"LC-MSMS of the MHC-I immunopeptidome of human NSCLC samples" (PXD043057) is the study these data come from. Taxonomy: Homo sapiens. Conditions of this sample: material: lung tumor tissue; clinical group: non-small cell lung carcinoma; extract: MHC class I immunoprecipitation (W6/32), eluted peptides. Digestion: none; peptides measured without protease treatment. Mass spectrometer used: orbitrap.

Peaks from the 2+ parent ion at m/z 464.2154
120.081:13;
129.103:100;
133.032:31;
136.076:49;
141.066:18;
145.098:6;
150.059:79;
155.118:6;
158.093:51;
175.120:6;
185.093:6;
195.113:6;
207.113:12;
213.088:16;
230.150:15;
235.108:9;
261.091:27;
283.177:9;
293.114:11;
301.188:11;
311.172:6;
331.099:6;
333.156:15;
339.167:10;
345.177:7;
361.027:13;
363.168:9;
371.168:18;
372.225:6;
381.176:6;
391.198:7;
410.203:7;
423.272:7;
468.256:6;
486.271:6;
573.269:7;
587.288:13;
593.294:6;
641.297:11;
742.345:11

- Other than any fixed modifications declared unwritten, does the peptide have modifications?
  No modification to report.

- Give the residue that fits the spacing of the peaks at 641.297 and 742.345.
  Difference 101.048, in line with threonine (T) (residue mass 101.048).

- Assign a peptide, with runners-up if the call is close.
  NATKAYEM
Chance of being right: 99%

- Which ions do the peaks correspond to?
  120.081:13 n/a;
129.103:100 n/a;
133.032:31 n/a;
136.076:49 immonium Y;
141.066:18 n/a;
145.098:6 n/a;
150.059:79 y1;
155.118:6 n/a;
158.093:51 a2;
175.120:6 n/a;
185.093:6 n/a;
195.113:6 n/a;
207.113:12 n/a;
213.088:16 n/a;
230.150:15 n/a;
235.108:9 n/a;
261.091:27 y2-H2O;
283.177:9 int ATK-H2O;
293.114:11 n/a;
301.188:11 int ATK;
311.172:6 n/a;
331.099:6 n/a;
333.156:15 n/a;
339.167:10 n/a;
345.177:7 n/a;
361.027:13 n/a;
363.168:9 y6-NH3++;
371.168:18 n/a;
372.225:6 int ATKA;
381.176:6 b7-NH3++;
391.198:7 n/a;
410.203:7 n/a;
423.272:7 n/a;
468.256:6 b5-H2O;
486.271:6 b5;
573.269:7 n/a;
587.288:13 n/a;
593.294:6 n/a;
641.297:11 y5;
742.345:11 y6

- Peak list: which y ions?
  y1, y5 and y6.

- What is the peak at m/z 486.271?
  The ion at m/z 486.271 is b5, corresponding to the first 5 residues (NATKA), charge 1+.

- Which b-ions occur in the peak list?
  b5.

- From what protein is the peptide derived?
  Glycolipid transfer protein (GLTP, Q9NZD2), residues 127 to 134.